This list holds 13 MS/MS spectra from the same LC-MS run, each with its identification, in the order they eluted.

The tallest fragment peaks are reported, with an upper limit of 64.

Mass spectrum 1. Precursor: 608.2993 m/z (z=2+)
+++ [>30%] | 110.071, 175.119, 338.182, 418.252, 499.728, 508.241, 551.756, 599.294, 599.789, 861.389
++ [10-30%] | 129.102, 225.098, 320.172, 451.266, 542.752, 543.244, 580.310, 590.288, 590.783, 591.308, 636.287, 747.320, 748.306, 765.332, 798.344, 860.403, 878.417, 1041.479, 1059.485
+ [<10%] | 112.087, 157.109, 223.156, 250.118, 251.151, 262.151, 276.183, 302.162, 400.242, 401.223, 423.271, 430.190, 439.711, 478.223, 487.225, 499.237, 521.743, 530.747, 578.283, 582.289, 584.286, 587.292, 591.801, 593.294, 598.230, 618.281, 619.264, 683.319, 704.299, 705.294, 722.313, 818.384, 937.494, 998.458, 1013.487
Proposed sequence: ISHLECDSRR
Estimated confidence: 0.99
Close rivals: -
Fragment annotation: immonium H = 110.071, immonium R-NH3 = 112.087, y1-H2O = 157.109, y1 = 175.119, int HL-CO = 223.156, int SH = 225.098, int HL = 251.151, b3-H2O = 320.172, b3 = 338.182, y3-H2O = 400.242, y3-NH3 = 401.223, y3 = 418.252, a4 = 423.271, y7++ = 439.711, b4 = 451.266, y8-H2O++ = 499.237, y8-NH3++ = 499.728, y8++ = 508.241, y9-H2O++ = 542.752, y9-NH3++ = 543.244, y9++ = 551.756, b5 = 580.310, prec-H2O++ = 599.294, prec-NH3++ = 599.789, y5-H2O = 618.281, y5-NH3 = 619.264, y5 = 636.287, b6 = 683.319, y6-H2O = 747.320, y6-NH3 = 748.306, y6 = 765.332, b7 = 798.344, y7-H2O = 860.403, y7-NH3 = 861.389, y7 = 878.417, a9 = 1013.487, b9 = 1041.479

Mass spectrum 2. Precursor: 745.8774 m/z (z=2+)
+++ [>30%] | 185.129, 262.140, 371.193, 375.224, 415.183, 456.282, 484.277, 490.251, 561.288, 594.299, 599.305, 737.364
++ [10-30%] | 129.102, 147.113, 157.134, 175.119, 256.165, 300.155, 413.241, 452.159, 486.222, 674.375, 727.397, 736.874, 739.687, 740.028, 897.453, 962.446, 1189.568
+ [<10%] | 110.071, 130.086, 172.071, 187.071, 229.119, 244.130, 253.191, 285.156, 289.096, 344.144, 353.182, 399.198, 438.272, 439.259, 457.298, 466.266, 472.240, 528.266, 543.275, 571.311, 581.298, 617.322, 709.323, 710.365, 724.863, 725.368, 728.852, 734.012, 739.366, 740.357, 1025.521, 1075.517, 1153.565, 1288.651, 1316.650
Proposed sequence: NGLNINRDQQYR
Estimated confidence: 0.99
Close rivals: -
Fragment annotation: b2 = 172.071, y1 = 175.119, b3 = 285.156, b4 = 399.198, y4 = 594.299, y5 = 709.323, prec-H2O++ = 736.874, prec-NH3++ = 737.364, b8 = 897.453, y7-NH3 = 962.446, b9 = 1025.521, y8-NH3 = 1075.517, b10 = 1153.565, y9-NH3 = 1189.568

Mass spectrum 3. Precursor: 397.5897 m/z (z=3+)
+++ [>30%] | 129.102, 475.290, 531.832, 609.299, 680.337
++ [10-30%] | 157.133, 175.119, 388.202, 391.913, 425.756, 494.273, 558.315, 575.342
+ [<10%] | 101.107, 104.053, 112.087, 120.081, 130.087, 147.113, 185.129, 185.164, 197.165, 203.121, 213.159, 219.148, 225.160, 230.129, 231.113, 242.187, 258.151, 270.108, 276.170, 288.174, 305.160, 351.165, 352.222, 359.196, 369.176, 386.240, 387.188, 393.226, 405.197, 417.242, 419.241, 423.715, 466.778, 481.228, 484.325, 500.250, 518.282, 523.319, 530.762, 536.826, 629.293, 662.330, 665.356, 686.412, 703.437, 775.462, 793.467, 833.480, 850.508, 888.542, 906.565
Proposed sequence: KLVFKPFRR
Estimated confidence: 0.99
Close rivals: -
Fragment annotation: a1 = 101.107, immonium R-NH3 = 112.087, immonium F = 120.081, y1 = 175.119, int LV-CO = 185.164, int LV = 213.159, b2-NH3 = 225.160, b2 = 242.187, int FK = 276.170, y4++ = 288.174, y5++ = 352.222, prec-NH3+++ = 391.913, y6-NH3++ = 417.242, y6++ = 425.756, y7-NH3++ = 466.778, y7++ = 475.290, y8-NH3++ = 523.319, y8++ = 531.832, y4-NH3 = 558.315, y4 = 575.342, y5-NH3 = 686.412, y5 = 703.437, y6-NH3 = 833.480, y6 = 850.508
Probably co-isolated: IADTAFR (2+, m/z 397.21): b2 = 185.129, y3 = 393.226, y4 = 494.273, y5 = 609.299, y6 = 680.337

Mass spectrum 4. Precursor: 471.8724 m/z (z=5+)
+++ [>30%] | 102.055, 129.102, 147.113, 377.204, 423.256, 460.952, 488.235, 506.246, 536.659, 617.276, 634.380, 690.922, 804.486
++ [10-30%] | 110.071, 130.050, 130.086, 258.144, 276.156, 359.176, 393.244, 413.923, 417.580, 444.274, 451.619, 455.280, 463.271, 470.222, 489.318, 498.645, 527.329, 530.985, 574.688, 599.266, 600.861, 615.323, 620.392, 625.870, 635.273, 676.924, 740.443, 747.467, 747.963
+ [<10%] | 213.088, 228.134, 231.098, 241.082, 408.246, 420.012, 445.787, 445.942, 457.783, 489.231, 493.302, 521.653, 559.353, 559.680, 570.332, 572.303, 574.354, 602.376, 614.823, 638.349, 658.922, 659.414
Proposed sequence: KYLLKDKAGIHIINLEETEK
Estimated confidence: 0.90
Close rivals: -
Fragment annotation: immonium E = 102.055, immonium H = 110.071, y1-H2O = 129.102, y1-NH3 = 130.086, y1 = 147.113, int ET-H2O = 213.088, int IN = 228.134, int ET = 231.098, y2-H2O = 258.144, y2 = 276.156, y3 = 377.204, b11+++ = 423.256, b12+++ = 460.952, y4-H2O = 488.235, b13+++ = 498.645, y4 = 506.246, b14+++ = 536.659, b15+++ = 574.354, b15+++ 13C = 574.688, y5-H2O = 617.276, b11-NH3++ = 625.870, b11++ = 634.380, b12++ = 690.922, b13++ = 747.467, b13++ 13C = 747.963, b14++ = 804.486

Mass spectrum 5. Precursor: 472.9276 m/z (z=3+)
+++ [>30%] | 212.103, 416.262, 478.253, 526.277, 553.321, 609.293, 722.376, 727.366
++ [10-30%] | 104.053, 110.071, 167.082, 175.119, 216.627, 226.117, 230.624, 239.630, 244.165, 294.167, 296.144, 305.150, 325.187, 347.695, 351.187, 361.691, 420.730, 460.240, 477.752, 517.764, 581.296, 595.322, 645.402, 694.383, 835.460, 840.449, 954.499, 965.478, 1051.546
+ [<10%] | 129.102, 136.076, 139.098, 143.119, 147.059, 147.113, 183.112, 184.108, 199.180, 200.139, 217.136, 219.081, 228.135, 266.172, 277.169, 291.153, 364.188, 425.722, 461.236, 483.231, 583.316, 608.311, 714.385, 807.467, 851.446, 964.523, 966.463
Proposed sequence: LNPQIHLQYYK
Estimated confidence: 0.90
Close rivals: -
Fragment annotation: immonium H = 110.071, y1-H2O = 129.102, immonium Y = 136.076, y1 = 147.113, a2 = 200.139, b2 = 228.135, b3 = 325.187, y9++ = 595.322, y5 = 714.385, y6 = 851.446, y7 = 964.523

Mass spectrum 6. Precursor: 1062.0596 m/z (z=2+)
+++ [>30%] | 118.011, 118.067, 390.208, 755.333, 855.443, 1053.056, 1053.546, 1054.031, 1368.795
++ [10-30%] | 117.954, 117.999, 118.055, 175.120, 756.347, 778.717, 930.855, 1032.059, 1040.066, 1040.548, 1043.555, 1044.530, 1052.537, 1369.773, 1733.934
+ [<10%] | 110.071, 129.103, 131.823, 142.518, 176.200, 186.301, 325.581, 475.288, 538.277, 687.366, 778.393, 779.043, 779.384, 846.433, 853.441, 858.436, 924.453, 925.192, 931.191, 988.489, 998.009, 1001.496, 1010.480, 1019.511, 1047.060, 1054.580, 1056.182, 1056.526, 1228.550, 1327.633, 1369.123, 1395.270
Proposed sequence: KLGDRLIVGVTTDSYDQSR
Estimated confidence: 0.90
Close rivals: -
Fragment annotation: y1 = 175.120, y3 = 390.208, y6 = 755.333, y15-H2O++ = 846.433, y15++ = 855.443, b16-H2O++ = 858.436, y18++ = 998.009, prec-H2O++ = 1053.056, prec-NH3++ = 1053.546, y11 = 1228.550, y12 = 1327.633, b13 = 1368.795, b16 = 1733.934

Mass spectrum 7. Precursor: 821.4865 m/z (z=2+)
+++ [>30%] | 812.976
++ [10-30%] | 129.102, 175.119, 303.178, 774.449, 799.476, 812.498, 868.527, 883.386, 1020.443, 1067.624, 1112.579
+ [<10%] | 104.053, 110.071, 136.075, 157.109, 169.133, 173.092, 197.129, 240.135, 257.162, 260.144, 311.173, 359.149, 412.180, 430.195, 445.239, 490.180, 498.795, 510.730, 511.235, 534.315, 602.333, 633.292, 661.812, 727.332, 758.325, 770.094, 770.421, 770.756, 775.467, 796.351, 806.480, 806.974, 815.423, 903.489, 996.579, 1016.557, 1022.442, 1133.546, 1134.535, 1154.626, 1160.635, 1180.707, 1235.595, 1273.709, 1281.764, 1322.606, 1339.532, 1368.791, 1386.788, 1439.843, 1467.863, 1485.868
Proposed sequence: RVLLGSLEGAAITSVR
Estimated confidence: 0.99
Close rivals: -
Fragment annotation: y1-H2O = 157.109, y1 = 175.119, y2-NH3 = 257.162, y4-NH3 = 445.239, b10++ = 498.795, b11++ = 534.315, y8 = 774.449, prec-NH3++ = 812.976, b8 = 868.527, y9 = 903.489, b10 = 996.579, b11 = 1067.624, y12 = 1160.635, b12 = 1180.707, y13 = 1273.709, b13 = 1281.764, b14 = 1368.791, y14 = 1386.788, b15 = 1467.863, y15 = 1485.868

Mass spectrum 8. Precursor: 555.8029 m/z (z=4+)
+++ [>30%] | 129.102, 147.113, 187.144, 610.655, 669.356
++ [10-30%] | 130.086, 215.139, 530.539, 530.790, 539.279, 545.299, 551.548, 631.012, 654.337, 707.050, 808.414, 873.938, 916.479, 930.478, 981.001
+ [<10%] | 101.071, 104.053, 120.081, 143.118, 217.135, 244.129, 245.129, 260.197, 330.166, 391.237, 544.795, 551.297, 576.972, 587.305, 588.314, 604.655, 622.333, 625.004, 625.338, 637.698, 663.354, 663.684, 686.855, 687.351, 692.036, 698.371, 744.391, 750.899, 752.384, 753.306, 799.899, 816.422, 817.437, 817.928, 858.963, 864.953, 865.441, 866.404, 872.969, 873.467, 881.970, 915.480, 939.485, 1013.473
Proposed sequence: TLDKEIRTWTSLRNDMIK
Estimated confidence: 0.90
Close rivals: -
Fragment annotation: immonium M = 104.053, y1-H2O = 129.102, y1-NH3 = 130.086, y1 = 147.113, a2 = 187.144, b2 = 215.139, int DK = 244.129, y2 = 260.197, b3 = 330.166, y3 = 391.237, y17++++ = 530.539, y17++++ 13C = 530.790, y13+++ = 545.299, prec-H2O++++ = 551.297, prec-NH3++++ = 551.548, b5 = 587.305, y14+++ = 588.314, b15+++ = 610.655, y15+++ = 631.012, b16+++ = 654.337, y16+++ = 669.356, b17+++ = 692.036, y17+++ = 707.050, y12-NH3++ = 752.384, y14-H2O++ = 872.969, y14-H2O++ 13C = 873.467, y14++ = 881.970, b15++ = 915.480, b16++ = 981.001

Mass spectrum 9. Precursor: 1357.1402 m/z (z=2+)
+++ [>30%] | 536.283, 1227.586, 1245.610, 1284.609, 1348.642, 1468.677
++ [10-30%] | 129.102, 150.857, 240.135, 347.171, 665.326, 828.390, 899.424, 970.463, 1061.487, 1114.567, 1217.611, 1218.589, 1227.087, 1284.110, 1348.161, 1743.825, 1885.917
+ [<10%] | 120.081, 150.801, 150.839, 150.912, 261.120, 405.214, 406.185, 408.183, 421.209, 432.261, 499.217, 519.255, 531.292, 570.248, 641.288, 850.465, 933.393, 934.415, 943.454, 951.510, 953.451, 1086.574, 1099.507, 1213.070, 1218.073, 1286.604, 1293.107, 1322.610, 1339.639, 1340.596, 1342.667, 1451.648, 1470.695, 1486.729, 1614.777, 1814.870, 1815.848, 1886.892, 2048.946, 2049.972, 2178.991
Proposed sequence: AAFGIAYRTYMPGSQEAAYEKFNQ
Estimated confidence: 0.99
Close rivals: -
Fragment annotation: immonium F = 120.081, y2 = 261.120, b4 = 347.171, int EKF = 405.214, y3 = 408.183, int YEK = 421.209, int PGSQE = 499.217, y4-NH3 = 519.255, b6 = 531.292, y4 = 536.283, y5 = 665.326, y6 = 828.390, b8 = 850.465, y7 = 899.424, b18++ = 943.454, b9 = 951.510, y8-NH3 = 953.451, y8 = 970.463, a10 = 1086.574, y9 = 1099.507, b10 = 1114.567, a11 = 1217.611, b22-H2O++ = 1218.073, b22-NH3++ = 1218.589, b22++ = 1227.087, y10 = 1227.586, b11 = 1245.610, b23++ = 1284.110, b23++ 13C = 1284.609, b12 = 1342.667, prec-NH3++ = 1348.642, y13-NH3 = 1451.648, y13 = 1468.677, b14 = 1486.729, b15 = 1614.777, b16 = 1743.825, b17 = 1814.870, b18 = 1885.917, b19 = 2048.946

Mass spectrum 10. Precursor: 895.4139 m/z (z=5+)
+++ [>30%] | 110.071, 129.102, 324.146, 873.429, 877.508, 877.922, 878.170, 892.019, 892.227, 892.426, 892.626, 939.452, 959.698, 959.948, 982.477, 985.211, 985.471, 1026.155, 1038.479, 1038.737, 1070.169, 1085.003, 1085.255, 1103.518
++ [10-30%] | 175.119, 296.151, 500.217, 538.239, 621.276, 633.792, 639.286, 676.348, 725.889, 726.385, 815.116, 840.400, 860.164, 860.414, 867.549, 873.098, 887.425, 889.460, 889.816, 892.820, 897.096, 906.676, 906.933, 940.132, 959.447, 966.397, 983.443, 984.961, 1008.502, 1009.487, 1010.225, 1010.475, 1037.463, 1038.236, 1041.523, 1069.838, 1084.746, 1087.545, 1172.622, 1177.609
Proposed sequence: HWDVTPDDAKTMMEQAVWCPANREYFRGGGYSVHYVTR
Estimated confidence: 0.90
Close rivals: -
Fragment annotation: immonium H = 110.071, y1 = 175.119, a2 = 296.151, b2 = 324.146, b4 = 538.239, b5-H2O = 621.276, b11++ = 633.792, b5 = 639.286, y12++ = 676.348, y22+++ = 873.098, y22+++ 13C = 873.429, y15-NH3++ = 887.425, prec-NH3^5 = 892.019, prec-NH3^5 13C = 892.227, prec-NH3^5 13C2 = 892.426, prec-NH3^5 13C3 = 892.626, y24+++ = 939.452, b8 = 966.397, y25+++ = 982.477, y26+++ = 1026.155, y27+++ = 1069.838, y27+++ 13C = 1070.169, y28+++ = 1103.518

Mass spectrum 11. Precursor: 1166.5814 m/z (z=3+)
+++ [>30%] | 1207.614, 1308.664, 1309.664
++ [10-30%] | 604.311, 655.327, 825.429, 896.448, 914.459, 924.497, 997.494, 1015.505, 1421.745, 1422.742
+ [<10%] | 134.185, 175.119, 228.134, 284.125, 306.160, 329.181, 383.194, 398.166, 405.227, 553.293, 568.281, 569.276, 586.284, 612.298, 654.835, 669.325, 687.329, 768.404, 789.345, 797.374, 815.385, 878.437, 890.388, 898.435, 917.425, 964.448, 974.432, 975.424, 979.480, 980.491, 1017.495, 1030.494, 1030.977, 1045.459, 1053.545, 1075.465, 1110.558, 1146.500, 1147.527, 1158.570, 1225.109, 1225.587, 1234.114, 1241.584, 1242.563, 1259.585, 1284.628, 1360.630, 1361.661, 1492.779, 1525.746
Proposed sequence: VQTPSGGSTVTP[Oxidation]DGEIYDGKALTPGEVGISYVMR
Estimated confidence: 0.98
Close rivals: -
Fragment annotation: y1 = 175.119, b2 = 228.134, int PGE = 284.125, y2 = 306.160, b3 = 329.181, int PGEV = 383.194, y3 = 405.227, y11++ = 604.311, y12++ = 654.835, y5 = 655.327, y6 = 768.404, b9-H2O = 797.374, b9 = 815.385, y7 = 825.429, b10-H2O = 896.448, b10 = 914.459, y8 = 924.497, b11-H2O = 997.494, b11 = 1015.505, y9 = 1053.545, y10 = 1110.558, y11 = 1207.614, y12 = 1308.664, y12 13C = 1309.664, y13 = 1421.745, y13 13C = 1422.742, y14 = 1492.779

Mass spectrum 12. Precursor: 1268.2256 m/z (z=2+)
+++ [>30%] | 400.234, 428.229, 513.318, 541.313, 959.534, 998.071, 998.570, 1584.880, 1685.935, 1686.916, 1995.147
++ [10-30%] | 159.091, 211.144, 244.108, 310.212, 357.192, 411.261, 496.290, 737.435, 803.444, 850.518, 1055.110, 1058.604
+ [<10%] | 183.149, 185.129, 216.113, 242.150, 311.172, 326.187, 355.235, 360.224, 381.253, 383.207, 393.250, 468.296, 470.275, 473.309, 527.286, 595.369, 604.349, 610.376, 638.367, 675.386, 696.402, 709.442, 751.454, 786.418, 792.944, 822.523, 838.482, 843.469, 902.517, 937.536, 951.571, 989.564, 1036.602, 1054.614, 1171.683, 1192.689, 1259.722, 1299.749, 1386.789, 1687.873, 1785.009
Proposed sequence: ALGWIPLVTPTSQIVGVQAMLNVK
Estimated confidence: 0.99
Close rivals: -
Fragment annotation: immonium W = 159.091, int IP-CO = 183.149, b2 = 185.129, int IP = 211.144, int GW-CO = 216.113, b3 = 242.150, int GW = 244.108, int PLV = 310.212, int LGW = 357.192, y3 = 360.224, a4 = 400.234, int PLVT = 411.261, b4 = 428.229, int LGWI = 470.275, y4 = 473.309, a5 = 513.318, int PTSQI = 527.286, b5 = 541.313, y5 = 604.349, a6 = 610.376, b6 = 638.367, y6 = 675.386, b7 = 751.454, y7-NH3 = 786.418, y15++ = 792.944, y7 = 803.444, a8 = 822.523, y16++ = 843.469, b8 = 850.518, y8 = 902.517, b9 = 951.571, y9 = 959.534, y19-NH3++ = 989.564, y19++ = 998.071, y19++ 13C = 998.570, y20++ = 1054.614, y20++ 13C = 1055.110, y10 = 1058.604, y11 = 1171.683, prec-NH3++ = 1259.722, y12 = 1299.749, y13 = 1386.789, y15 = 1584.880, y16 = 1685.935, y17 = 1785.009, y19 = 1995.147

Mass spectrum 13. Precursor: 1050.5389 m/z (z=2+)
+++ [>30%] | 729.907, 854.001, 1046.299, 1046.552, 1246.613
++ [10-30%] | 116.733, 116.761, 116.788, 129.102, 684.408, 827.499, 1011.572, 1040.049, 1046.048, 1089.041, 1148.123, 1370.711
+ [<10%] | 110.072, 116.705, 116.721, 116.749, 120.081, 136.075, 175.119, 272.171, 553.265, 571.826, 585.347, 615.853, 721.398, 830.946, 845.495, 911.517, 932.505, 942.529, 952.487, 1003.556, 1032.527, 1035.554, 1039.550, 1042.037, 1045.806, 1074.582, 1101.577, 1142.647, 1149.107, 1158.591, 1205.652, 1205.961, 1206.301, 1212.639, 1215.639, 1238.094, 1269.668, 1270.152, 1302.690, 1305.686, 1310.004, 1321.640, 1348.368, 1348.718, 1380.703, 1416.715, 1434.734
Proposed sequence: [Gln->pyro-Glu]-QGVIGDLLYGEAAYIHELR
Estimated confidence: 0.90
Close rivals: -
Fragment annotation: immonium H = 110.072, immonium Y = 136.075, y1 = 175.119, b6 = 553.265, prec-NH3++ = 1042.037, y9 = 1101.577, y10 = 1158.591, y11 = 1321.640, y12-H2O = 1416.715, y12 = 1434.734

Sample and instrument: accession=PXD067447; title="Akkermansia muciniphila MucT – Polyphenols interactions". Sample source (organism): Akkermansia muciniphila ATCC BAA-835. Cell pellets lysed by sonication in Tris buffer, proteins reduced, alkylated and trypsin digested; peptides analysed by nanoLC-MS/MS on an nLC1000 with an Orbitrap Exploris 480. enzyme=trypsin. Mass spectrometer: Orbitrap Exploris 480. Fragmentation method: HCD.